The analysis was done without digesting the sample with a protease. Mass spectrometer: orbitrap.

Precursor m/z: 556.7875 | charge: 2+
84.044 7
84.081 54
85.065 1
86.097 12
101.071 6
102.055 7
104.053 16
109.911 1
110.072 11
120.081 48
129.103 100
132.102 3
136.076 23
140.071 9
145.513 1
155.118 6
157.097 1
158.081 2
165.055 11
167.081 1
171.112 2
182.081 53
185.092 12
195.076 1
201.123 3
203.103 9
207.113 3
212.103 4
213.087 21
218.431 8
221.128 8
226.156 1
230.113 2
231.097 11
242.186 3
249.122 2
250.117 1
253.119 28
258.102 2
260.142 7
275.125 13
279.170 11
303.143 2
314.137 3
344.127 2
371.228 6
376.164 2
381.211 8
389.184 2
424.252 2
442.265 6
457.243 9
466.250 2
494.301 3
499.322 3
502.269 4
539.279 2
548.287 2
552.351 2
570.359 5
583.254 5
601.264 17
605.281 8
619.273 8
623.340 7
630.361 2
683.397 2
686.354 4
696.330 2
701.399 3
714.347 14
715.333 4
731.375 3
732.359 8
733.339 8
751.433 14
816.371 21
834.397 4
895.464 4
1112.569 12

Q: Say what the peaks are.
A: y1 +Y 182.081, y2 +A 253.119, y3 +K 381.211, y4 +L 494.301, y5 +E 623.340, y6 +K 751.433, b2 +ET 231.097, b5 +MKE 619.273, b6 +L 732.359, b8++ +KA 466.250, b2-H2O 213.087, b3-H2O 344.127, b5-H2O 601.264, b6-H2O 714.347, b6-NH3 715.333, b8-H2O++ 457.243, a1 102.055, a2 203.103, p 1112.569, int KEL 371.228, int MKE 389.184, int ELKA 442.265, int KELK 499.322, int MKEL 502.269, imm E-H2O 84.044, imm K-NH3 84.081, imm L/I 86.097, imm M 104.053, imm Y 136.076

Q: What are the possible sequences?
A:
- ETMKELKAY (confidence 0.99)

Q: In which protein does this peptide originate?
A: Apolipoprotein E (APOE, P02649), residues 84 to 92.

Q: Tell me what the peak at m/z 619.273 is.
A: The signal at m/z 619.273 is annotated b5: the first 5 residues (ETMKE), charge 1+.

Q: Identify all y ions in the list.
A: y1, y2, y3, y4, y5 and y6.

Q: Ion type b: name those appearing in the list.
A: b2, b5, b6 and b8.